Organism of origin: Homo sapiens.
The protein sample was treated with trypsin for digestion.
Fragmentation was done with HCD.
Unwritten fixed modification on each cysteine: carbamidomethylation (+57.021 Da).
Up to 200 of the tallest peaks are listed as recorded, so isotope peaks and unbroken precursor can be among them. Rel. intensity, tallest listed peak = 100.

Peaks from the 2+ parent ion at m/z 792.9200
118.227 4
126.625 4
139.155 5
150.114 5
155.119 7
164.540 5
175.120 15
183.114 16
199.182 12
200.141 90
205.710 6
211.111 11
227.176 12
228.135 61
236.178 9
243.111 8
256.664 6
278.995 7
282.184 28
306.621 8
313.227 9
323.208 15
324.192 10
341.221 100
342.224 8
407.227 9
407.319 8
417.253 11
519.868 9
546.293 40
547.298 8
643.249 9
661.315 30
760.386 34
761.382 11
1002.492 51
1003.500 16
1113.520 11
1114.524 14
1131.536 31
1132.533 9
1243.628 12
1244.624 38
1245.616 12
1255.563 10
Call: NLLLQ[+0.9840]NQVDELER
Certainty: very strong
Mods: deamidation on Q5 | Theoretical neutral mass: 1583.8155 Da | Error: +6.3 ppm | Explained intensity: 77% | Source protein: Leucine-rich repeat-containing protein 45 (LRRC45, Q96CN5) | Organism: Homo sapiens | Observed mass: 1583.825 Da | Order taken from the database: N1-L2, N6-Q7, L11-E12
Ion assignments:
175.120  y1
199.182  internal-LL-CO
200.141  a2
211.111  b2-NH3
227.176  internal-LL
228.135  b2
243.111  internal-NQ
313.227  a3
323.208  b3-H2O
324.192  b3-NH3
341.221  b3
342.224  b3 iso1
417.253  y3
546.293  y4
547.298  y4 iso1
661.315  y5
760.386  y6
1002.492  y8
1003.500  y8 iso1
1113.520  y9-H2O
1114.524  y9-NH3
1131.536  y9
1132.533  y9 iso1
1244.624  y10